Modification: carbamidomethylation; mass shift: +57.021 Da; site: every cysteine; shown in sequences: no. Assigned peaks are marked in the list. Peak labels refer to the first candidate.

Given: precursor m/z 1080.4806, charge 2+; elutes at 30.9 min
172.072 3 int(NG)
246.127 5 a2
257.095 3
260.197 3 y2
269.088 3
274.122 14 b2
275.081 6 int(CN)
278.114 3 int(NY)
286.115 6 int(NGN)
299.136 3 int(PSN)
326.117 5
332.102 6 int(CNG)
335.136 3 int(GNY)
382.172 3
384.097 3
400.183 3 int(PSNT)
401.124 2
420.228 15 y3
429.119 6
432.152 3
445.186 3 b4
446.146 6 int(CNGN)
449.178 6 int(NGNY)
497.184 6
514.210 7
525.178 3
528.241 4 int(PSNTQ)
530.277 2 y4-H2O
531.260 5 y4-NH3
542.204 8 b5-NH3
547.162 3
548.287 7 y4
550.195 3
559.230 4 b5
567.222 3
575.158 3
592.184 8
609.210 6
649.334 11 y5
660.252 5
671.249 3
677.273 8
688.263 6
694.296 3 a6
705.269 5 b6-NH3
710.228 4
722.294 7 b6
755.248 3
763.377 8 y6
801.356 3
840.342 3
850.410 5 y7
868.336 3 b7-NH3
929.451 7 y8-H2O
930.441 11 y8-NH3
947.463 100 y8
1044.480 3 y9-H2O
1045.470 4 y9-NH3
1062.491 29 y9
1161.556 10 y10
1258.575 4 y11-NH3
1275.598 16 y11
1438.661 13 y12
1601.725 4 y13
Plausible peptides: {"ICNGNYYNVDPSNTQCLK": "99%"}
Formula: C90H138N26O32S2 | Backbone bonds with an ion: 14 of 17 | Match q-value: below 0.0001 | Observed mass: 2158.947 Da | Stretches of unproven order: I1-C2, N3-G4, L17-K18

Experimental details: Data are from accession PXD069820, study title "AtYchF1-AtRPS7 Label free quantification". The sample derives from Arabidopsis thaliana. Label-free proteomics of Arabidopsis seedlings overexpressing AtYchF1 or AtRPS7 in their respective knockdown mutant backgrounds. Lines expressing interaction-deficient mutant forms are included to assess the functional significance of the YchF1–RPS7 interaction, with Columbia wild type as a control. The sample: material: whole seedlings; time: 11 days old. Protein cleavage by trypsin. The spectra come from Orbitrap Fusion Lumos, and fragmentation was by HCD.